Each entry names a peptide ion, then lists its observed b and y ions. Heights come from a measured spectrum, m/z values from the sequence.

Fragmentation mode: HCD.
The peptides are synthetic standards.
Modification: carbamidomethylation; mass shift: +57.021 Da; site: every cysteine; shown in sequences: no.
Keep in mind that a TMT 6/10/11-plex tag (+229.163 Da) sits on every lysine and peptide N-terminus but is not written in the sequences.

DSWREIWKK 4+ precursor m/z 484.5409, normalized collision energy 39
345.197 759 b(1)
367.270 260 y(2) 2+
376.276 629 y(1)
387.708 270 b(4) 2+
432.229 320 b(2)
439.952 50 y(6) 3+
452.230 90 b(5) 2+
460.310 999 y(3) 2+
516.852 440 y(4) 2+
530.989 979 y(8) 3+
581.373 599 y(5) 2+
618.308 240 b(3)

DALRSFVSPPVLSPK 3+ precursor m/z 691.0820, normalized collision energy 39
237.168 120 y(2) 2+
280.684 20 y(3) 2+
343.213 60 b(4) 2+
345.197 90 b(1)
376.276 340 y(1)
386.729 50 b(5) 2+
416.234 40 b(2)
435.287 40 y(6) 2+
460.264 120 b(6) 2+
473.328 999 y(2)
483.813 380 y(7) 2+
509.798 100 b(7) 2+
529.318 40 b(3)
553.314 290 b(8) 2+
560.361 470 y(3)
601.840 190 b(9) 2+
650.367 290 b(10) 2+
673.445 350 y(4)
699.901 320 b(11) 2+
756.443 160 b(12) 2+
772.513 100 y(5)
799.959 90 b(13) 2+
828.506 10 y(13) 2+
864.024 60 y(14) 2+
869.566 180 y(6)
919.520 40 b(6)
966.619 90 y(7)
1018.588 40 b(7)
1053.651 20 y(8)
1105.620 90 b(8)
1398.794 20 b(11)

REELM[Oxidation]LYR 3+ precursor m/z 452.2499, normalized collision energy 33
175.119 709 y(1)
193.639 170 b(1) 2+
258.161 230 b(2) 2+
299.655 20 y(4) 2+
322.682 999 b(3) 2+
338.182 410 y(2)
379.224 410 b(4) 2+
451.266 709 y(3)
509.284 320 b(6) 2+
590.815 150 b(7) 2+
598.302 180 y(4)
711.386 60 y(5)
757.441 20 b(4)

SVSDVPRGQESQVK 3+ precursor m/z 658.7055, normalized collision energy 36
317.202 140 b(1)
376.276 250 y(1)
416.271 80 b(2)
475.344 130 y(2)
485.780 80 b(7) 2+
503.303 40 b(3)
514.290 20 b(8) 2+
578.320 10 b(9) 2+
580.833 20 y(8) 2+
603.403 50 y(3)
618.330 999 b(4)
629.359 140 y(9) 2+
642.841 80 b(10) 2+
678.893 989 y(10) 2+
686.357 20 b(11) 2+
690.435 190 y(4)
717.398 310 b(5)
736.407 60 y(11) 2+
750.386 80 b(12) 2+
779.923 80 y(12) 2+
799.920 40 b(13) 2+
814.451 10 b(6)
819.477 70 y(5)
829.457 80 y(13) 2+
947.536 20 y(6)
970.552 10 b(7)
1004.557 120 y(7)
1257.711 10 y(9)

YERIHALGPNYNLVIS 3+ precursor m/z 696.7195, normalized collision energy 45
110.071 110 immonium H
219.134 110 y(2)
339.692 30 b(3) 2+
393.234 50 b(1)
396.234 10 b(4) 2+
464.764 210 b(5) 2+
500.282 300 b(6) 2+
522.276 50 b(2)
556.824 270 b(7) 2+
585.335 569 b(8) 2+
633.861 70 b(9) 2+
678.377 50 b(3)
690.883 999 b(10) 2+
772.415 90 b(11) 2+
791.461 20 b(4)
829.436 280 b(12) 2+
928.520 40 b(5)
999.557 40 b(6)
1112.641 40 b(7)
1169.663 30 b(8)
1380.759 10 b(10)

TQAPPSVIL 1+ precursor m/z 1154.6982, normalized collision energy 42
245.186 30 y(2)
331.218 629 b(1)
431.286 360 y(4)
459.276 999 b(2)
528.339 20 y(5)
530.314 290 b(3)
625.392 80 y(6)
627.366 40 b(4)
811.451 20 b(6)

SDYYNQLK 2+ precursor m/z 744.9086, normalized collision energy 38
317.202 160 b(1)
376.276 629 y(1)
432.229 999 b(2)
489.360 320 y(2)
595.292 340 b(3)
617.418 160 y(3)
731.461 270 y(4)
758.356 270 b(4)
872.399 300 b(5)
894.525 180 y(5)
1000.457 380 b(6)
1057.588 250 y(6)
1113.541 150 b(7)
1172.615 90 y(7)

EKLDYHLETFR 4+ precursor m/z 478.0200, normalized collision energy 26
175.119 20 y(1)
322.187 10 y(2)
333.184 40 y(5) 2+
401.714 100 y(6) 2+
415.573 210 b(6) 3+
423.235 90 y(3)
453.268 60 b(7) 3+
472.794 999 b(4) 2+
483.246 460 y(7) 2+
496.282 60 b(8) 3+
529.964 10 b(9) 3+
552.278 200 y(4)
554.326 310 b(5) 2+
622.856 160 b(6) 2+
665.362 220 y(5)

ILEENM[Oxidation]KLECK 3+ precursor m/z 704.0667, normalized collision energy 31
343.254 999 b(1)
376.276 290 y(1)
456.338 400 b(2)
536.306 619 y(2)
568.349 370 y(5) 2+
585.381 450 b(3)
641.867 80 y(6) 2+
665.349 490 y(3)
666.883 539 b(7) 2+
698.888 200 y(7) 2+
714.424 400 b(4)
723.426 240 b(8) 2+
763.410 210 y(8) 2+
778.433 420 y(4)
787.947 260 b(9) 2+
827.931 200 y(9) 2+
867.962 140 b(10) 2+
884.473 639 y(10) 2+
975.502 60 b(6)
1135.691 50 y(5)

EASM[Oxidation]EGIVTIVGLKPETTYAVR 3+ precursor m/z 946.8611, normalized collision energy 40
175.119 561 y(1)
274.187 56 y(2)
345.224 56 y(3)
359.213 528 b(1)
430.250 393 b(2)
508.288 112 y(4)
517.282 415 b(3)
609.336 123 y(5)
647.372 112 y(9) 2+
664.317 123 b(4)
710.383 236 y(6)
732.425 213 y(11) 2+
781.959 157 y(12) 2+
793.360 79 b(5)
838.501 112 y(13) 2+
850.381 415 b(6)
889.025 67 y(14) 2+
936.479 999 y(8)
963.465 225 b(7)
1062.534 101 b(8)
1293.736 180 y(9)
1406.820 146 y(10)
1463.842 494 y(11)
1562.910 382 y(12)
1675.994 101 y(13)
1777.042 168 y(14)
1876.110 123 y(15)

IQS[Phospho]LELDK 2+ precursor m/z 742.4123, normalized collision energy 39
343.254 649 b(1)
376.276 999 y(1)
471.313 320 b(2)
491.303 190 y(2)
604.387 200 y(3)
733.429 160 y(4)
846.513 130 y(5)
880.438 30 b(5)